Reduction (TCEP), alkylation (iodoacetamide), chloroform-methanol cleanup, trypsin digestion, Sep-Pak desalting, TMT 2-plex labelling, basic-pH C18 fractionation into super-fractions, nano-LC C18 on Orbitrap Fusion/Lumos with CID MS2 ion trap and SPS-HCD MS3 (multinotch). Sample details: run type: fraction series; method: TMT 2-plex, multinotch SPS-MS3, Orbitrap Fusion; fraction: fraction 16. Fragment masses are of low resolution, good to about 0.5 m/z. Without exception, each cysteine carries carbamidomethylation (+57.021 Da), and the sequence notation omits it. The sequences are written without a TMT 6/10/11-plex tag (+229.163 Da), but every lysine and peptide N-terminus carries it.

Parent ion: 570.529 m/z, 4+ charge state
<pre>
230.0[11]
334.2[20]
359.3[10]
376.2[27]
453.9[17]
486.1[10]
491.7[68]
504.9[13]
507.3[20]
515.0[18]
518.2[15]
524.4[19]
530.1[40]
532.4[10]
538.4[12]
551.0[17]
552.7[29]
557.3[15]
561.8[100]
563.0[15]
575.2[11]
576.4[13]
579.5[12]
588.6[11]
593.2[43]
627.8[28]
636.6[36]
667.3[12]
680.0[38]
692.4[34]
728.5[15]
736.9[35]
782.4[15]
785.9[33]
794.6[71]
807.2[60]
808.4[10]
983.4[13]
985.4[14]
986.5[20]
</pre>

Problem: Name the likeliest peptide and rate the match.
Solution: VYTVDNSQDHSHCMK (secure)

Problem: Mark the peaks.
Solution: 334.2 y3^2, 376.2 y1, 491.7 y10^3, 504.9 b7^2, 507.3 y2, 515.0 y6^2, 530.1 y11^3, 538.4 b12^3, 575.2 b3-18, 593.2 b3, 636.6 y8^2, 667.3 y3, 680.0 y9^2, 692.4 b4, 736.9 y10^2, 794.6 y11^2, 807.2 b12^2 or b5

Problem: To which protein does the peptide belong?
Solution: 1,3-beta-glucanosyltransferase GAS5 (GAS5, Q08193), residues 88 to 102.